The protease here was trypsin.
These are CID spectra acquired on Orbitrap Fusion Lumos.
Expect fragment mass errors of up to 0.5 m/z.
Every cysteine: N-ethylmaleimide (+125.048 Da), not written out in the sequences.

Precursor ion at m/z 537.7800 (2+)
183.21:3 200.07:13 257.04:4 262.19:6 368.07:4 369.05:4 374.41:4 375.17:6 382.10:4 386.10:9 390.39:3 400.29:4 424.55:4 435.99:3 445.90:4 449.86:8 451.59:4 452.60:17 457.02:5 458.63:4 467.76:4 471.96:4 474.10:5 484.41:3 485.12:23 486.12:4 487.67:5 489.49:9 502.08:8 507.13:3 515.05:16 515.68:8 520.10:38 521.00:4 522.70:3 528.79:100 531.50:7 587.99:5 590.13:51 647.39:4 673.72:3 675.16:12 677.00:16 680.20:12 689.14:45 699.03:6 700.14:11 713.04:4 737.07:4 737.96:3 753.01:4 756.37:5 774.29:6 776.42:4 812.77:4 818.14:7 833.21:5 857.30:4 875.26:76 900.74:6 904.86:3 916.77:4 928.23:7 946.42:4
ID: AQGEVGSALSR
ID confidence: very high
Other contenders: none close
Modifications: none
Chemical formula: C43H75N15O17
Monoisotopic mass: 1073.5465 Da
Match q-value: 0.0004
Residues whose order the peaks leave open: A1-Q2, G6-A8, S10-R11
Fragment matches:
183.21 3 n/a
200.07 13 b2
257.04 4 b3
262.19 6 y2
368.07 4 b4-H2O
369.05 4 b4-NH3
374.41 4 n/a
375.17 6 y3
382.10 4 n/a
386.10 9 b4
390.39 3 n/a
400.29 4 n/a
424.55 4 n/a
435.99 3 n/a
445.90 4 n/a
449.86 8 n/a
451.59 4 n/a
452.60 17 n/a
457.02 5 n/a
458.63 4 n/a
467.76 4 n/a
471.96 4 n/a
474.10 5 n/a
484.41 3 n/a
485.12 23 b5
486.12 4 b5 iso1
487.67 5 n/a
489.49 9 n/a
502.08 8 n/a
507.13 3 n/a
515.05 16 y5-H2O
515.68 8 n/a
520.10 38 n/a
521.00 4 n/a
522.70 3 n/a
528.79 100 precursor-H2O^2
531.50 7 n/a
587.99 5 n/a
590.13 51 y6
647.39 4 n/a
673.72 3 n/a
675.16 12 n/a
677.00 16 n/a
680.20 12 n/a
689.14 45 y7
699.03 6 n/a
700.14 11 b8
713.04 4 n/a
737.07 4 n/a
737.96 3 n/a
753.01 4 n/a
756.37 5 n/a
774.29 6 n/a
776.42 4 n/a
812.77 4 n/a
818.14 7 n/a
833.21 5 n/a
857.30 4 y9-H2O
875.26 76 y9
900.74 6 n/a
904.86 3 n/a
916.77 4 n/a
928.23 7 n/a
946.42 4 n/a